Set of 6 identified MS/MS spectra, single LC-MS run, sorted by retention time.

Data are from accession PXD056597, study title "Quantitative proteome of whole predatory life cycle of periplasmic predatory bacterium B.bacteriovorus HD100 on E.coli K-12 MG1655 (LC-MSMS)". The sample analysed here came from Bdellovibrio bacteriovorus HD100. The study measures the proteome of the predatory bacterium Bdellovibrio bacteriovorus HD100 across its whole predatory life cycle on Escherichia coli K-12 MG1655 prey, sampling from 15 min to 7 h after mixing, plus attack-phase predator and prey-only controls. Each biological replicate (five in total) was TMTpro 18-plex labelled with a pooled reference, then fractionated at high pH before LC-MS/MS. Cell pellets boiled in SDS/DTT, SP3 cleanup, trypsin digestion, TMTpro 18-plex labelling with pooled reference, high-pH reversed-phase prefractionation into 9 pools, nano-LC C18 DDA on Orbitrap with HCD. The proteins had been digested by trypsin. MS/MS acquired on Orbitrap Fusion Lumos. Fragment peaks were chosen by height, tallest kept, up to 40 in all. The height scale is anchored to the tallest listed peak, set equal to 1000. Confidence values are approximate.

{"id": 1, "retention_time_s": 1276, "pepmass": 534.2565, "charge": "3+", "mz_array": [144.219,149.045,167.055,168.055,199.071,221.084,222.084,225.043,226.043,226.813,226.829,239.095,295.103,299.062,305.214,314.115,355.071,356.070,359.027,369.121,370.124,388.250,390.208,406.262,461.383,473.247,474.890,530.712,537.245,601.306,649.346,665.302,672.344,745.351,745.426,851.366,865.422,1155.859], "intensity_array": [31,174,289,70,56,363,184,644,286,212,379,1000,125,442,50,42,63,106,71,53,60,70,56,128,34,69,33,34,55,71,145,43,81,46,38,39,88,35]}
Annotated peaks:
ion	m/z
intact tag	305.21
y3	390.21
b1	406.26
y4-64	473.25
y4	537.25
y5-64	601.31
b3	649.35
y5	665.30
y6-64	672.34
y7	851.37
b5	865.42
Candidate sequences: {"(tmtpro)-TQDTDAQM(ox)QSR": "90%"}
Molecular formula: C56[13C]7H106N18[15N]2O26S
Bond coverage: 7 of 10

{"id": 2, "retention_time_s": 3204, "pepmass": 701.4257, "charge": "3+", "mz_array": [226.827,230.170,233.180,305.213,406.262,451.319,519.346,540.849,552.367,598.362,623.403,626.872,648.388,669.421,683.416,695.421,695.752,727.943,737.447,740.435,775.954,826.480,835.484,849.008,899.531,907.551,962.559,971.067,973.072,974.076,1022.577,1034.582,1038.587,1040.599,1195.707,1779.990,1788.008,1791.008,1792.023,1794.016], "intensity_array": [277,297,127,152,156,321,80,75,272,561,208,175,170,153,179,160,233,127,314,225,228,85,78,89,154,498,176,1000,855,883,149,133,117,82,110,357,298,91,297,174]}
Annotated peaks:
ion	m/z
intact tag	305.21
b1	406.26
y1	451.32
b2	519.35
b4^2+	540.85
y2	552.37
b5^2+	598.36
y3	623.40
b6^2+	626.87
b3	648.39
b7^2+	683.42
prec-18^3+	695.42
prec-17^3+	695.75
y8^2+	727.94
y4	737.45
b8^2+	740.44
b9^2+	775.95
b10^2+	826.48
y10^2+	849.01
y6	907.55
y7	1022.58
b5	1195.71
Candidate sequences: {"(tmtpro)-TLEK(tmtpro)DGINATK(tmtpro)": "99%"}
Molecular formula: C74[13C]21H163N17[15N]6O28
Bond coverage: 10 of 10

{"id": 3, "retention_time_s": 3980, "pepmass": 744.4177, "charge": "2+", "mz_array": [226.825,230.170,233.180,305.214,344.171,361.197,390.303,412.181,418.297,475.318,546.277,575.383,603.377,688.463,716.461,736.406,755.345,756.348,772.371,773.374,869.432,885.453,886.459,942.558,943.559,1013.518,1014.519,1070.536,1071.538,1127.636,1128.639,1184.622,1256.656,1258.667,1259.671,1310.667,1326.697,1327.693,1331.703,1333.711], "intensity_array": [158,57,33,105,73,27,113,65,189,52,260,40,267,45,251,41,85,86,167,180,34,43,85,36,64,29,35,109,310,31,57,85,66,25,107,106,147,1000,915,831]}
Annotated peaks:
ion	m/z
intact tag	305.21
y2-17	344.17
y2	361.20
a1	390.30
internal PEGQ	412.18
b1	418.30
b2	475.32
y4	546.28
a3	575.38
b3	603.38
a4	688.46
b4	716.46
y6-17	755.35
y6	772.37
y7	885.45
b6	942.56
y8	1013.52
y8 isotope	1014.52
y9	1070.54
b8	1127.64
Candidate sequences: {"(tmtpro)-LGQLPEGQWR": "99%"}
Molecular formula: C61[13C]7H107N17[15N]2O18
Bond coverage: 6 of 9

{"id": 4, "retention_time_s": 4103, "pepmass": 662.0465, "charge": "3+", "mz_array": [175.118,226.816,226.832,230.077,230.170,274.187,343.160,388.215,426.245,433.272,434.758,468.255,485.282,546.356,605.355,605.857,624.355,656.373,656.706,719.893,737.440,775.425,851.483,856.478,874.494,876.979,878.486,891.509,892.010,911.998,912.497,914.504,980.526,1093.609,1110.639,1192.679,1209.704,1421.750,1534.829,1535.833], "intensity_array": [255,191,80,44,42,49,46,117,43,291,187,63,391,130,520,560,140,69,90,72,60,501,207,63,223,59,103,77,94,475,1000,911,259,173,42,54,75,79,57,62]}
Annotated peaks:
ion	m/z
y1	175.12
internal ND	230.08
y2	274.19
internal IND	343.16
y7-17^2+	426.25
b1	433.27
y7^2+	434.76
y4-17	468.26
y4	485.28
b2	546.36
y10^2+	605.36
y10^2+ isotope	605.86
y5-17	624.36
prec-17^3+	656.37
prec-17^3+ isotope	656.71
y12^2+	719.89
y6-17	737.44
b4	775.43
y7-17	851.48
b5-18	856.48
b5	874.49
y8-17	980.53
y9-17	1093.61
y9	1110.64
y10-17	1192.68
y10	1209.70
y12-17	1421.75
y13-17	1534.83
y13-17 isotope	1535.83
Candidate sequences: {"(tmtpro)-QINDVIENIRPNVR": "99%"}
Molecular formula: C79[13C]7H147N25[15N]2O26
Bond coverage: 8 of 13

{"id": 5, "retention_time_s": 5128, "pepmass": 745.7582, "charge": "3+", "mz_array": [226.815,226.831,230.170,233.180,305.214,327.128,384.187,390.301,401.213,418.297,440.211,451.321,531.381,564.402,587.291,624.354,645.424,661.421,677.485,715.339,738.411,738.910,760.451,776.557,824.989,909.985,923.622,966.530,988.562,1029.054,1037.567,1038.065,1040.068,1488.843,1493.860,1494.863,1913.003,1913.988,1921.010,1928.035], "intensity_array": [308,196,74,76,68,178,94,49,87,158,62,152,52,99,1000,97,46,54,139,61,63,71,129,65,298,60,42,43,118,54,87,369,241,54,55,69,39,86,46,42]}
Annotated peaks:
ion	m/z
intact tag	305.21
y3-17	384.19
a1	390.30
y3	401.21
b1	418.30
b2	531.38
y4	587.29
y7^2+	624.35
b3	645.42
internal LDK(tmtpro)	661.42
y9^2+	738.41
y9^2+ isotope	738.91
b4	760.45
b9^2+	824.99
b6	988.56
Candidate sequences: {"(tmtpro)-LLNDLDK(tmtpro)LDWPER": "99%"}
Molecular formula: C89[13C]14H165N21[15N]4O29
Bond coverage: 7 of 12

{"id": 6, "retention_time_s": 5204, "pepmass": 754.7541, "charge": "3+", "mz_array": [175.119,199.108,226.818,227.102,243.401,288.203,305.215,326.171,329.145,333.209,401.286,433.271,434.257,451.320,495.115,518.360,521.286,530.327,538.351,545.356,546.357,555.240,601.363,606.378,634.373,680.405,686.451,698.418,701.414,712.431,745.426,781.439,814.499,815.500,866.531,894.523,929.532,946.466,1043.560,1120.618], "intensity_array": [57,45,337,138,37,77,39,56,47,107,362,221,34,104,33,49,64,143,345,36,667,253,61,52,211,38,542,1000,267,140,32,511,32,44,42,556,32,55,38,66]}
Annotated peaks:
ion	m/z
intact tag	305.22
internal PEV	326.17
internal VND	329.15
b1	434.26
y1	451.32
b2	521.29
y2	538.35
internal PEVND	555.24
a3	606.38
b3	634.37
y3	701.41
b4	781.44
y4	814.50
a5	866.53
b5	894.52
y5	929.53
y6	1043.56
b7	1120.62
Candidate sequences: {"(tmtpro)-ESLFLPEVNDLYSK(tmtpro)": "99%"}
Molecular formula: C92[13C]14H166N18[15N]4O31
Bond coverage: 12 of 13